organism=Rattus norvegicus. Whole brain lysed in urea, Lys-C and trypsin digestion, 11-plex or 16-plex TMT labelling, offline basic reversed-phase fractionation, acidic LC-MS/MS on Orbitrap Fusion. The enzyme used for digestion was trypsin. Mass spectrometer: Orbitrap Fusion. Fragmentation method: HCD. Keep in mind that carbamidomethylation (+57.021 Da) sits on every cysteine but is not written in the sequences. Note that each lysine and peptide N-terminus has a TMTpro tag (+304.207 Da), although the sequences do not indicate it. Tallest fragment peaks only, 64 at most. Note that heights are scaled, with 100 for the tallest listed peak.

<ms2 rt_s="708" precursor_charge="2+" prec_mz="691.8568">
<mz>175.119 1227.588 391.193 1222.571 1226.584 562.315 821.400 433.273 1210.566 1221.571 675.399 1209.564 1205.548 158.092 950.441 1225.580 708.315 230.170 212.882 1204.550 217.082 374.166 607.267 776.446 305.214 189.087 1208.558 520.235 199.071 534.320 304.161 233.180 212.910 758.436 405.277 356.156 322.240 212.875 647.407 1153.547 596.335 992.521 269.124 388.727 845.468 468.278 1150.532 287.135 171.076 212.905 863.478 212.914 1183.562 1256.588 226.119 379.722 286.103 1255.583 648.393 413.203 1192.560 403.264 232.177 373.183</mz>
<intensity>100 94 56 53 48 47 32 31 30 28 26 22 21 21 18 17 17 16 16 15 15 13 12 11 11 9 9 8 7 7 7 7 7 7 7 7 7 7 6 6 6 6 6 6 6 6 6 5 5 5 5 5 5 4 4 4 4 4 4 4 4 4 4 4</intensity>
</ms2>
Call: QELTSESER
Confidence: confident
Chemical formula: C50[13C]7H96N14[15N]2O23
Precursor error: -1.4 ppm
Share of listed intensity explained: 50%
From protein: Adenylate kinase 5 (Ak5, A0A8I6GL77)
Taxon: Rattus norvegicus
Labelled peaks:
175.119,y1
391.193,y3
562.315,b2
821.400,y7
433.273,b1
675.399,b3
158.092,y1-NH3
950.441,y8
708.315,y6
217.082,internal SE
374.166,y3-NH3
607.267,y5
776.446,b4
305.214,tag ion
189.087,internal TS
520.235,y4
199.071,internal SE-H2O
534.320,a2
304.161,y2
758.436,b4-H2O
405.277,a1
647.407,a3
992.521,b6
845.468,b5-H2O
287.135,y2-NH3
171.076,internal TS-H2O
863.478,b5
373.183,y3-H2O